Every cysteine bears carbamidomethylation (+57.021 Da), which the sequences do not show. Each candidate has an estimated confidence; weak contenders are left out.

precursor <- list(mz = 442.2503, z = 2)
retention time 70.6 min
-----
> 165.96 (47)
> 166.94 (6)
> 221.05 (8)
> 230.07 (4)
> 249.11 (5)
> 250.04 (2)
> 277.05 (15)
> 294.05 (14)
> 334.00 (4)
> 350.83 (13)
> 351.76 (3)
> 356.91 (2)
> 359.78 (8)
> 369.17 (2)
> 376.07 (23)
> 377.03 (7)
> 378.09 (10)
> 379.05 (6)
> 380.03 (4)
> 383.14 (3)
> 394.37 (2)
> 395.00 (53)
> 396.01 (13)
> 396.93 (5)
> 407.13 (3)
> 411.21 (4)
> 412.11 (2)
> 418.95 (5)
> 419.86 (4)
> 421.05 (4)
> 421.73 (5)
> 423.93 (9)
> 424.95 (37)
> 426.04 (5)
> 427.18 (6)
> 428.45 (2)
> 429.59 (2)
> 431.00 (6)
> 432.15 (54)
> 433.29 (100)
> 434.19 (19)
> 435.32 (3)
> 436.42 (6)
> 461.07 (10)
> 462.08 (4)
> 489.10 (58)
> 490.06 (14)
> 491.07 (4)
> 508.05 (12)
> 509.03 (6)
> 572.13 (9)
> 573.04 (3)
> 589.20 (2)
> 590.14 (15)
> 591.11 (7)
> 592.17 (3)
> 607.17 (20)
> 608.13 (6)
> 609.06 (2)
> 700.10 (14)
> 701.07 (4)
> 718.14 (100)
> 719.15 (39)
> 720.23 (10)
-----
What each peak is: 165.96 -> y1, 277.05 -> b2, 294.05 -> y2, 376.07 -> b3, 378.09 -> y3-NH3, 395.00 -> y3, 396.01 -> y3+i, 433.29 -> precursor-H2O²⁺, 489.10 -> b4, 508.05 -> y4, 572.13 -> b5-H2O, 573.04 -> b5-H2O+i, 589.20 -> y5-H2O, 590.14 -> b5 or y5-NH3, 607.17 -> y5, 608.13 -> y5+i, 718.14 -> b6, 719.15 -> b6+i
Proposed sequence: IYVLTQF
Match confidence: 98%
Calculated monoisotopic mass: 882.4851 Da; Precursor mass error: +1.1 ppm; Peptide ends: one end was not made by the enzyme

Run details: Enzyme: trypsin. Fragmentation: CID. Expect fragment mass errors of up to 0.5 m/z.